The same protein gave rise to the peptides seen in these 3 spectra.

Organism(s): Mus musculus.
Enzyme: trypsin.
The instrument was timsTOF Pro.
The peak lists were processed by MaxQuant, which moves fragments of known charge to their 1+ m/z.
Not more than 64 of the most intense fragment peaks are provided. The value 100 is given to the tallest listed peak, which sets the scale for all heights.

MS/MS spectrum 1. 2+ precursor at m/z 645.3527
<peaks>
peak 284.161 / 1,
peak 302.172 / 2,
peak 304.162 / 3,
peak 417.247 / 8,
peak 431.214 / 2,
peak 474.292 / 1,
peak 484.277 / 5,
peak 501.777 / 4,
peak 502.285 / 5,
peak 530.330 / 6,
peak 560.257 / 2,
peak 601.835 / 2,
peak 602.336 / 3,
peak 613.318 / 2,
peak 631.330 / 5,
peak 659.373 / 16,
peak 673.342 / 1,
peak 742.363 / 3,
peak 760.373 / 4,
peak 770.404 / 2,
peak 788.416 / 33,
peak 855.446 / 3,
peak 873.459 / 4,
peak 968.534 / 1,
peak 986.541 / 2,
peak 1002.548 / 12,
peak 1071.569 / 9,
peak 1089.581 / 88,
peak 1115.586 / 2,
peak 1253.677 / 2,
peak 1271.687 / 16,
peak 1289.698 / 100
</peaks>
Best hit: SISK(hib)EEILER (prob. 90%)
Annotation: internal-SK(hib)-H2O at 284.161, internal-SK(hib) at 302.172, y2 at 304.162, y3 at 417.247, internal-SK(hib)E at 431.214, a4 at 474.292, b4-H2O at 484.277, y7++ at 501.777, b4 at 502.285, y4 at 530.330, internal-SK(hib)EE at 560.257, y9++ at 601.835, y9++ 13C at 602.336, b5-H2O at 613.318, b5 at 631.330, y5 at 659.373, b6-H2O at 742.363, b6 at 760.373, y6-H2O at 770.404, y6 at 788.416, b7-H2O at 855.446, b7 at 873.459, b8-H2O at 968.534, b8 at 986.541, y7 at 1002.548, y8-H2O at 1071.569, y8 at 1089.581, b9 at 1115.586, precursor at 1289.698

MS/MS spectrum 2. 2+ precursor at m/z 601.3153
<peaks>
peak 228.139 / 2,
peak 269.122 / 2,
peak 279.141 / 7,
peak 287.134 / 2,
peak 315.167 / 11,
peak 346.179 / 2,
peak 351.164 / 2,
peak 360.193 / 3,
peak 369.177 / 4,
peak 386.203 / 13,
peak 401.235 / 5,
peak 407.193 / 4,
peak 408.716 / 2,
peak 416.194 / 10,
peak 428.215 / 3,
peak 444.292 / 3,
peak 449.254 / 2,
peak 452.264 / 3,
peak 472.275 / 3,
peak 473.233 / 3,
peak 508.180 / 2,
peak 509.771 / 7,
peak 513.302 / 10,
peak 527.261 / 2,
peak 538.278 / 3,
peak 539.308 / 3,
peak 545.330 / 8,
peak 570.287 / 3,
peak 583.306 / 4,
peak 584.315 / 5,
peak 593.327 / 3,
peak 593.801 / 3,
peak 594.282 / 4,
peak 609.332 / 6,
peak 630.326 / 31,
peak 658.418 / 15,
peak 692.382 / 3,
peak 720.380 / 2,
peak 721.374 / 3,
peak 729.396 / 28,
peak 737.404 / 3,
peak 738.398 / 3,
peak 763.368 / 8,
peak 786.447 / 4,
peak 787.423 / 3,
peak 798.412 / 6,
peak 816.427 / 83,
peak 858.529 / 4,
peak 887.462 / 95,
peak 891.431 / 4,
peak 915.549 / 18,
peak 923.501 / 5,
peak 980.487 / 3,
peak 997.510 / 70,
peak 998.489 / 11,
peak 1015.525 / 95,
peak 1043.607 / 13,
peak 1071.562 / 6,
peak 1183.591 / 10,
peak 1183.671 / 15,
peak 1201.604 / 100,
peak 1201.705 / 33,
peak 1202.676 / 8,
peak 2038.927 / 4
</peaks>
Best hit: SVQASVK(hib)HPY (prob. 90%)
Annotation: internal-QAS at 287.134, b3 at 315.167, b4-NH3 at 369.177, b4 at 386.203, y6++ at 408.716, y3 at 416.194, internal-K(hib)HP at 449.254, internal-ASVK(hib) at 472.275, b5 at 473.233, y4 at 630.326, y5 at 729.396, b7 at 786.447, y6-H2O at 798.412, y6 at 816.427, y7 at 887.462, b8 at 923.501, y8-H2O at 997.510, y8-NH3 at 998.489, y8 at 1015.525

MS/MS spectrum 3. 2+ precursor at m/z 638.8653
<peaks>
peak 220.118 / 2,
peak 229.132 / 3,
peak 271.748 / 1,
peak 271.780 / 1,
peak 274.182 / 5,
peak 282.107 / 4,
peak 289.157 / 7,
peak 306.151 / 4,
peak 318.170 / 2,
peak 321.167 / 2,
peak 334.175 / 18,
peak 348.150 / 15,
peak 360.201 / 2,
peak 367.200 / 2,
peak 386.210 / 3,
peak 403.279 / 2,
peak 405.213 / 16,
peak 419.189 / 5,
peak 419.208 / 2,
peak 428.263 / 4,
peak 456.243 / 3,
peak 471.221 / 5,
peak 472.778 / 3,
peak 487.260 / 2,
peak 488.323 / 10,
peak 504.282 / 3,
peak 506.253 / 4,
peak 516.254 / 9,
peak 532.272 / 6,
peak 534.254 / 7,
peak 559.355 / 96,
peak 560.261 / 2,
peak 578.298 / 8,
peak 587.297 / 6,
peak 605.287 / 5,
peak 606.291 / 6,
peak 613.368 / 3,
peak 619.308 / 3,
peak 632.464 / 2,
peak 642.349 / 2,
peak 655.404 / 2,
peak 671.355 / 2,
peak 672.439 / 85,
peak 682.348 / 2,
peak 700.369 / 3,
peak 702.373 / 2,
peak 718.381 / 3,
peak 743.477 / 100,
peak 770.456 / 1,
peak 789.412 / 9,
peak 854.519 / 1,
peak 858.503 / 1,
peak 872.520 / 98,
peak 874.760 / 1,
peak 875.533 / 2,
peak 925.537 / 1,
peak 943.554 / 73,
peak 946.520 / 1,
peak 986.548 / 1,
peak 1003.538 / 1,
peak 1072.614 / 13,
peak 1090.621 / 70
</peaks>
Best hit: SVFAEAIAK(hib)VR (prob. 90%)
Annotation: b3 at 334.175, b4 at 405.213, internal-FAEA at 419.189, y3 at 488.323, b5 at 534.254, y4 at 559.355, b6 at 605.287, y5 at 672.439, b7-H2O at 700.369, b7 at 718.381, y6 at 743.477, b8 at 789.412, y7 at 872.520, y8-H2O at 925.537, y8 at 943.554, b9 at 1003.538, y9-H2O at 1072.614, y9 at 1090.621

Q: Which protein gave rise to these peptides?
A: Peroxisomal bifunctional enzyme (Ehhadh, Q9DBM2).

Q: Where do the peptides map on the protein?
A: SVFAEAIAKVR (209-219), SVQASVKHPY (234-243), SISKEEILER (608-617).

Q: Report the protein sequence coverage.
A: They account for 31 of the protein's 718 residues (4%).